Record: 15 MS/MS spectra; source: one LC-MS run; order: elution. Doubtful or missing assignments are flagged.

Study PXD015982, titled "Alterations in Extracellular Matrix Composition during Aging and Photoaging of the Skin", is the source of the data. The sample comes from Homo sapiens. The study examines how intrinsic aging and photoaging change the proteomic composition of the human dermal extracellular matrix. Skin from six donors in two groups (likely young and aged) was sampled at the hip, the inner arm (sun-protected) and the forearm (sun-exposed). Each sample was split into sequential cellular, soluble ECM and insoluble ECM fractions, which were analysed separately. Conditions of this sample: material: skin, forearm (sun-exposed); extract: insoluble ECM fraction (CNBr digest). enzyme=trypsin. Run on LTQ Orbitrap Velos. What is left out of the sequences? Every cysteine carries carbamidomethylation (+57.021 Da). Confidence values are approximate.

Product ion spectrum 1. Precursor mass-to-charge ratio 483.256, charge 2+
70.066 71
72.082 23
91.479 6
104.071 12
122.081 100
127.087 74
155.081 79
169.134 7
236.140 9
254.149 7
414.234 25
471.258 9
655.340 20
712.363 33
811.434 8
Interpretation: GPVGPSGPP(+15.99)GK (0.70)
Fragment ions: {"70.066": "immonium P", "72.082": "immonium V", "127.087": "a2", "155.081": "b2", "236.140": "b3-H2O", "254.149": "b3", "414.234": "y4", "471.258": "y5", "655.340": "y7", "712.363": "y8", "811.434": "y9"}

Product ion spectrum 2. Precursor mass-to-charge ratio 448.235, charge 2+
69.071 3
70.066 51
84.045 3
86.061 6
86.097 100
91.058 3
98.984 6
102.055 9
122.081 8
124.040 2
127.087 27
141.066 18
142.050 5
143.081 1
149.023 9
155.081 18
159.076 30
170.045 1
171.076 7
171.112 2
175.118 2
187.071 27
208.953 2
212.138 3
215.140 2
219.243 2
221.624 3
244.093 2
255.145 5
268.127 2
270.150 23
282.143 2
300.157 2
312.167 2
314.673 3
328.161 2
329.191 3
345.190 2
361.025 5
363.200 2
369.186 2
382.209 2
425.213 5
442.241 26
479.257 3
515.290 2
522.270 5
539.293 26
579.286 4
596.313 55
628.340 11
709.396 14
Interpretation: GEIGPP(+15.99)GPR (0.75)
Fragment ions: {"70.066": "immonium P", "84.045": "immonium E-H2O", "86.097": "immonium L/I", "102.055": "immonium E", "127.087": "int. GP-CO", "143.081": "int. P(+15.99)G-CO", "155.081": "int. GP", "159.076": "a2", "171.076": "int. P(+15.99)G", "171.112": "int. IG", "175.118": "y1", "187.071": "b2", "221.624": "y4++", "255.145": "y2-NH3", "268.127": "int. GPP(+15.99)", "270.150": "y5++", "282.143": "b3-H2O", "300.157": "b3", "312.167": "y3-NH3", "329.191": "y3", "425.213": "y4-NH3", "442.241": "y4", "522.270": "y5-NH3", "539.293": "y5", "579.286": "y6-NH3", "596.313": "y6", "709.396": "y7"}

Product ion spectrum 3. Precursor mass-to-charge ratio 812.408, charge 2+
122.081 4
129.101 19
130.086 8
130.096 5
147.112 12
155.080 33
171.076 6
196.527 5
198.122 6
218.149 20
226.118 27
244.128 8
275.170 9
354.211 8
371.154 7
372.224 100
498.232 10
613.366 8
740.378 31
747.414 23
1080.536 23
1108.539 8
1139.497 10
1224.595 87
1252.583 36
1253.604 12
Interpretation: GSP(+15.99)GEAGRPGEAGLPGAK (0.20) / GSPGEAGRP(+15.99)GEAGLPGAK (0.20)
The fragments leave the site open.
Fragment ions (first sequence): {"129.101": "y1-H2O", "130.086": "y1-NH3", "147.112": "y1", "155.080": "int. PG", "171.076": "int. P(+15.99)G", "218.149": "y2", "226.118": "int. PGA", "275.170": "y3", "354.211": "y4-H2O", "371.154": "int. P(+15.99)GEA", "372.224": "y4", "613.366": "y7", "740.378": "y16++", "1139.497": "b13", "1224.595": "a14", "1252.583": "b14"}

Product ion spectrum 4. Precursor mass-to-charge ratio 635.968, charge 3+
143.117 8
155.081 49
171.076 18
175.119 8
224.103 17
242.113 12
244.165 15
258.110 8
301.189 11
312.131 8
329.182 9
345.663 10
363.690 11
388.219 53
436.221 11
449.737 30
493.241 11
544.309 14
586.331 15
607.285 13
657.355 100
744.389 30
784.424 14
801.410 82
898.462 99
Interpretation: DGPP(+15.99)GPAGNTGAPGSP(+15.99)GVSGPK (0.35)
Fragment ions: {"155.081": "int. GP", "171.076": "int. P(+15.99)G", "242.113": "a3", "244.165": "y2", "258.110": "int. GSP(+15.99)", "301.189": "y3", "329.182": "y7++", "363.690": "y8-H2O++", "388.219": "y4", "436.221": "int. PP(+15.99)GPA", "449.737": "y10++", "493.241": "int. PP(+15.99)GPAG", "544.309": "y6", "657.355": "y7", "744.389": "y8", "801.410": "y9", "898.462": "y10"}

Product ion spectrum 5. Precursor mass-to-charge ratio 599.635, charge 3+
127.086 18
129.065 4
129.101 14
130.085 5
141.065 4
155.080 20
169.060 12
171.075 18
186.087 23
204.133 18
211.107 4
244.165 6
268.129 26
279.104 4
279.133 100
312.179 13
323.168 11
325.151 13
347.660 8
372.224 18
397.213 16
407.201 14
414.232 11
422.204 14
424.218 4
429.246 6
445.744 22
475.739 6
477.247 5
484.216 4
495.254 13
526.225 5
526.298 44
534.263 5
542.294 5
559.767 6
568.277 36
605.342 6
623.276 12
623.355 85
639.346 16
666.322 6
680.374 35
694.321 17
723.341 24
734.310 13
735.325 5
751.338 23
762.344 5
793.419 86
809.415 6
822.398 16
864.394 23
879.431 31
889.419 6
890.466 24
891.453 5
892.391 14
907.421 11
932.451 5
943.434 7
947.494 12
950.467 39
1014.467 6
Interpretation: VGPP(+15.99)GPSGNAGPP(+15.99)GPPGPAGK (0.70)
Fragment ions: {"129.101": "a2", "130.085": "y1-NH3", "204.133": "y2", "268.129": "int. GPP(+15.99)", "312.179": "y7++", "323.168": "int. PGPA", "325.151": "int. GPP(+15.99)G", "372.224": "y4", "397.213": "y9++", "422.204": "int. P(+15.99)GPPG", "424.218": "b5", "429.246": "y5", "445.744": "y10++", "477.247": "int. PPGPAG", "484.216": "int. PSGNAG", "526.225": "int. P(+15.99)GPSGN", "526.298": "y6", "623.355": "y7", "680.374": "y8", "762.344": "b9-NH3", "793.419": "y9", "879.431": "a11", "889.419": "b11-H2O", "890.466": "y10", "907.421": "b11", "947.494": "y11"}

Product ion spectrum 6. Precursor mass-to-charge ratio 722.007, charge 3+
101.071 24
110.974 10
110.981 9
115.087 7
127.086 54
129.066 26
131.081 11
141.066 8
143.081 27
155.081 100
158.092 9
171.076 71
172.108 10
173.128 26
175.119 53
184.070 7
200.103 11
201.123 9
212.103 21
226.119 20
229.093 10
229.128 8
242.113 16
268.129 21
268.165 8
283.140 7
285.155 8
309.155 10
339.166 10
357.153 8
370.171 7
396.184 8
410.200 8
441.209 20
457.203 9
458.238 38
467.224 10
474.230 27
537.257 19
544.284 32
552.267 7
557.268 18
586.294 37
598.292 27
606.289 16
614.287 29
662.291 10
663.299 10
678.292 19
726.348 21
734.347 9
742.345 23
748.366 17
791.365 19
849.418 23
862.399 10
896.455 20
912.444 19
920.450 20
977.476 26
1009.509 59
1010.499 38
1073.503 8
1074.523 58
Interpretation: no peptide assigned

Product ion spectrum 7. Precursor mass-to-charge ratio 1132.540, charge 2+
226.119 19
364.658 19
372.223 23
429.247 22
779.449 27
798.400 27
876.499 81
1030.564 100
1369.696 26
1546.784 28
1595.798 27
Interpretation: GENGSP(+15.99)GAP(+15.99)GAP(+15.99)GHPGPPGPVGPAGK (0.30)
Fragment ions: {"226.119": "int. GPA", "372.223": "y4", "429.247": "y5", "779.449": "y9", "876.499": "y10", "1030.564": "y12"}

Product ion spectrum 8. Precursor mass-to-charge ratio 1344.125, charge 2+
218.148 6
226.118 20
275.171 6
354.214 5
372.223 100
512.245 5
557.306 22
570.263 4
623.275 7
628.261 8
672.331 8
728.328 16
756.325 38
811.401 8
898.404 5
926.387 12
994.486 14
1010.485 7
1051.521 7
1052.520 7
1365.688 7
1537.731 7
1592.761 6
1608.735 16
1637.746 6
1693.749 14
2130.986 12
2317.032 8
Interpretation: GAP(+15.99)GDRGEP(+15.99)GPP(+15.99)GPAGFAGPPGADGQPGAK (0.35)
Fragment ions: {"218.148": "y2", "226.118": "int. QP", "275.171": "y3", "354.214": "y4-H2O", "372.223": "y4", "557.306": "y6", "570.263": "b6", "672.331": "y7", "728.328": "a8", "756.325": "b8", "898.404": "a10", "926.387": "b10", "994.486": "y11", "1051.521": "y12", "1052.520": "y12 13C", "1693.749": "b19", "2130.986": "b24"}

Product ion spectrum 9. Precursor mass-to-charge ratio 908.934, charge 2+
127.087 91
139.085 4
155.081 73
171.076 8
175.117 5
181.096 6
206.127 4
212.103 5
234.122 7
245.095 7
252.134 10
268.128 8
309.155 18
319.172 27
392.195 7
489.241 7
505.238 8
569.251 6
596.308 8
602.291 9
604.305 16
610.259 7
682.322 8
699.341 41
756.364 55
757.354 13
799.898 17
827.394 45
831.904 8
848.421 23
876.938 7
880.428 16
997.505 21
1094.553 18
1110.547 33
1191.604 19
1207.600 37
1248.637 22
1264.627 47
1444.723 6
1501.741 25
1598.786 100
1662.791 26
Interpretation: GPPGPM(+15.99)GPP(+15.99)GLAGPPGESGR (0.45) / GPPGP(+15.99)MGPP(+15.99)GLAGPPGESGR (0.20) / GPP(+15.99)GPMGPP(+15.99)GLAGPPGESGR (0.05)
The fragments leave the site open.
Fragment ions (first sequence): {"127.087": "a2", "155.081": "b2", "171.076": "int. P(+15.99)G", "175.117": "y1", "234.122": "b3-H2O", "245.095": "int. PM(+15.99)", "252.134": "b3", "268.128": "int. GPP(+15.99)", "309.155": "b4", "319.172": "y3", "489.241": "b6-CH4SO", "505.238": "y5", "602.291": "y6", "604.305": "y13++", "610.259": "b7", "682.322": "y7-NH3", "699.341": "y7", "756.364": "y8", "799.898": "y18-CH4SO++", "827.394": "y9", "831.904": "y18++", "848.421": "y19-CH4SO++", "876.938": "p-CH4SO++", "880.428": "y19++", "997.505": "y11", "1110.547": "y12", "1207.600": "y13", "1248.637": "b15-CH4SO", "1264.627": "y14", "1444.723": "y16-CH4SO", "1501.741": "y17-CH4SO", "1598.786": "y18-CH4SO", "1662.791": "y18"}

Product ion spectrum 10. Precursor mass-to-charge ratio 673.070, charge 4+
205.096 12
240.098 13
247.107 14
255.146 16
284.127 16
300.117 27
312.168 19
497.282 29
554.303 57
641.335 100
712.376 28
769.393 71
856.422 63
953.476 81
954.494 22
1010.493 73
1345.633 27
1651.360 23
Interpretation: GFSGLQGPPGPP(+15.99)GSP(+15.99)GEQGPSGASGPAGPR (0.10) / GFSGLQGPP(+15.99)GPPGSP(+15.99)GEQGPSGASGPAGPR (0.10) / GFSGLQGPP(+15.99)GPP(+15.99)GSPGEQGPSGASGPAGPR (0.10)
The fragments leave the site open.
Fragment ions (first sequence): {"205.096": "b2", "255.146": "y2-NH3", "300.117": "int. P(+15.99)GE", "312.168": "y3-NH3", "497.282": "y5", "554.303": "y6", "641.335": "y7", "712.376": "y8", "769.393": "y9", "856.422": "y10", "953.476": "y11", "1010.493": "y12"}

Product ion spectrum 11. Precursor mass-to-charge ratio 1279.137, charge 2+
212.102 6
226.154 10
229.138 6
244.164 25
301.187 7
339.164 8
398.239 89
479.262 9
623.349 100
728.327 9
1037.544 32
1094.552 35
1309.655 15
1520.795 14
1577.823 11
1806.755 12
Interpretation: GSDGSVGPVGPAGPIGSAGPP(+15.99)GFPGAPGPK (0.35)
Fragment ions: {"226.154": "y2-H2O", "244.164": "y2", "301.187": "y3", "339.164": "int. AGPP(+15.99)", "398.239": "y4", "479.262": "int. PVGPAG", "623.349": "y7", "1037.544": "y11", "1094.552": "y12", "1309.655": "y15"}

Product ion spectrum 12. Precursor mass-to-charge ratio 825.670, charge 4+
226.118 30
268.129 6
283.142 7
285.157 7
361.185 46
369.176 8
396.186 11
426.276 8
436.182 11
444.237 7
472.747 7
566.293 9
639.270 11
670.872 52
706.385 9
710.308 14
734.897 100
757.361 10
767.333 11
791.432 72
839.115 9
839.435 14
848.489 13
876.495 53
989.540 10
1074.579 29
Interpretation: GPSGEAGTAGPP(+15.99)GTP(+15.99)GPQGLLGAP(+15.99)GILGLP(+15.99)GSRGER (0.30)
Fragment ions: {"226.118": "int. PQ", "268.129": "int. GPP(+15.99)", "283.142": "int. GPQ", "361.185": "y3", "369.176": "int. PP(+15.99)GT", "396.186": "int. P(+15.99)GPQ", "444.237": "y8++", "472.747": "y9++", "566.293": "int. P(+15.99)GPQGL", "639.270": "b8-H2O", "670.872": "y13++", "706.385": "y14++", "710.308": "b9-H2O", "734.897": "y15++", "757.361": "y7-NH3", "767.333": "b10-H2O", "791.432": "y16++", "839.115": "y26+++", "876.495": "y18++"}

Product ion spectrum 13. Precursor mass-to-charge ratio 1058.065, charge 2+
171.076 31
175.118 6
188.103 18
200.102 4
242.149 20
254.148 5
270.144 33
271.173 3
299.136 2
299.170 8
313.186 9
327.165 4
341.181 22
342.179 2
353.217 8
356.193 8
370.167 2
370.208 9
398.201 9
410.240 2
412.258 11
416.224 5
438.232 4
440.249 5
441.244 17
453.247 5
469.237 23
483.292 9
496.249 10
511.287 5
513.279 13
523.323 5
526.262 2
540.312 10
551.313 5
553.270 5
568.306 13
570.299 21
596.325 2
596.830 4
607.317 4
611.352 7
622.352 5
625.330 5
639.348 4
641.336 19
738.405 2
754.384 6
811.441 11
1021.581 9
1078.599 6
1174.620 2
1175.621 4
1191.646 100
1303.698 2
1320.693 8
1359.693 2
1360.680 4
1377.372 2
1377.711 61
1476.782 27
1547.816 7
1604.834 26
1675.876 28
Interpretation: GLP(+15.99)GVAGAVGEP(+15.99)GPLGIAGPP(+15.99)GAR (0.70)
Fragment ions: {"171.076": "int. P(+15.99)G", "175.118": "y1", "200.102": "int. AGA", "242.149": "int. GIA", "270.144": "int. P(+15.99)GV", "299.170": "int. VAGA", "313.186": "a4", "341.181": "b4", "398.201": "int. P(+15.99)GVAG", "412.258": "a5", "416.224": "y4", "438.232": "int. P(+15.99)GPLG", "440.249": "b5", "469.237": "int. P(+15.99)GVAGA", "483.292": "a6", "496.249": "y5-NH3", "511.287": "b6", "513.279": "y5", "540.312": "a7", "553.270": "y6-NH3", "568.306": "b7", "570.299": "y6", "596.325": "y13++", "611.352": "a8", "639.348": "b8", "641.336": "y7", "811.441": "y9", "1021.581": "y11", "1078.599": "y12", "1174.620": "y13-NH3", "1191.646": "y13", "1320.693": "y14", "1359.693": "y15-H2O", "1360.680": "y15-NH3", "1377.711": "y15", "1476.782": "y16", "1547.816": "y17", "1604.834": "y18", "1675.876": "y19"}

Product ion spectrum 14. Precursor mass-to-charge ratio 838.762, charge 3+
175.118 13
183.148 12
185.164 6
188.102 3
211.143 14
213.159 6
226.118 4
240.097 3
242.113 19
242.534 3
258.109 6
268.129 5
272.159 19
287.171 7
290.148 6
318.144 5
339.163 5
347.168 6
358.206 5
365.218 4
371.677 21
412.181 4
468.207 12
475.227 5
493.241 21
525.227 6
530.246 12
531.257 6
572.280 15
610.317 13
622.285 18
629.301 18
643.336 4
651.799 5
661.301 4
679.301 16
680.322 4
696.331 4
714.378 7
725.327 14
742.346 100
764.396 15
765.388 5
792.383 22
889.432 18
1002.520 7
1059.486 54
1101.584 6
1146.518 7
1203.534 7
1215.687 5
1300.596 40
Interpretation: IVPLP(+15.99)GPPGAEGLPGSP(+15.99)GFP(+15.99)GPQGDR (0.35) / IVPLPGPP(+15.99)GAEGLPGSP(+15.99)GFP(+15.99)GPQGDR (0.35)
The fragments leave the site open.
Fragment ions (first sequence): {"175.118": "y1", "183.148": "int. PL-CO", "185.164": "a2", "211.143": "int. PL", "213.159": "b2", "226.118": "int. PQ", "240.097": "int. GAE-H2O", "242.113": "int. PGS", "258.109": "int. GAE", "268.129": "int. P(+15.99)GP", "290.148": "y2", "318.144": "int. P(+15.99)GF", "347.168": "y3", "371.677": "y7++", "412.181": "int. PGAEG", "475.227": "y4", "493.241": "int. P(+15.99)GPPGA", "530.246": "y10++", "572.280": "y5", "629.301": "y6", "725.327": "y7-NH3", "742.346": "y7", "1059.486": "y10", "1101.584": "b12", "1146.518": "y11", "1203.534": "y12", "1300.596": "y13"}

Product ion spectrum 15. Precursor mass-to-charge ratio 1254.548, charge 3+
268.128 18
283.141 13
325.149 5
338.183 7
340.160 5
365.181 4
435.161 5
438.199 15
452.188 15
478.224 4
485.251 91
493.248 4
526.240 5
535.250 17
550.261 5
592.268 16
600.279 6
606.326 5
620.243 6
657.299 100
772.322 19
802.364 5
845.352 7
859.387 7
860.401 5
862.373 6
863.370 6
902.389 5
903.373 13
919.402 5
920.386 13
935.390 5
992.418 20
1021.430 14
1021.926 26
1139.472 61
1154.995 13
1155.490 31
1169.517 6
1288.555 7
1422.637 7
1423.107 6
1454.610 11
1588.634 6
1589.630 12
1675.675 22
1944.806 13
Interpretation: no peptide assigned